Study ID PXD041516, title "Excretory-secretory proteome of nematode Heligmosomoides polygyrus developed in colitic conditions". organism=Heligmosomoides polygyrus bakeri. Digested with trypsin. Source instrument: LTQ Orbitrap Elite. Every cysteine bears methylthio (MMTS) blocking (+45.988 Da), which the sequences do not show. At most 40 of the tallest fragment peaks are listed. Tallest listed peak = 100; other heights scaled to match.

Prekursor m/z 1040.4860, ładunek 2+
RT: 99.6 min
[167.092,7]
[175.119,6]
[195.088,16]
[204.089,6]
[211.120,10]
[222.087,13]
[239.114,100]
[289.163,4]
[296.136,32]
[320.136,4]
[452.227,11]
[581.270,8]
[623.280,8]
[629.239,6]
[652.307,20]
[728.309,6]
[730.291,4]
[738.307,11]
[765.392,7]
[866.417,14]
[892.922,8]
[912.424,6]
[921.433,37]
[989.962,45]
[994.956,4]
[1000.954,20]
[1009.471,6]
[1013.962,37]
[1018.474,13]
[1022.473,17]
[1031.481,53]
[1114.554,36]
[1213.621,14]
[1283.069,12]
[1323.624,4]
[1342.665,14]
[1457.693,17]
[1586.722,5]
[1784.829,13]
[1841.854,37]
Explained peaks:
* 239.114 = b2
* 1031.481 = p-H2O^2
* 989.962 = y17^2
* 921.433 = y16^2
* 1841.854 = y16
* 1114.554 = y9
* 296.136 = b3
* 652.307 = y5
* 1457.693 = y12
* 195.088 = internal HG
* 1213.621 = y10
* 1342.665 = y11
* 1784.829 = y15
* 452.227 = y3
* 738.307 = b7
* 211.120 = a2
* 623.280 = b6
* 581.270 = y4
* 892.922 = y15^2
* 765.392 = y6
* 167.092 = internal HG-CO
* 912.424 = y16-H2O^2
* 175.119 = y1
* 1586.722 = y13
* 289.163 = y2
Peptide call: THGPTEDEVFTTIAEYNR - near certain
Mods: none; Calculated monoisotopic mass: 2078.9545 Da; Error: +1.4 ppm; Cleavages seen: 14 of 17; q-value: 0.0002; Source protein: ALMS_motif domain-containing protein (HPBE_LOCUS16283, A0A3P8EE50); Taxon: Heligmosomoides polygyrus; Observed mass: 2078.957 Da; Stretches of unproven order: P4-T5, F10-T12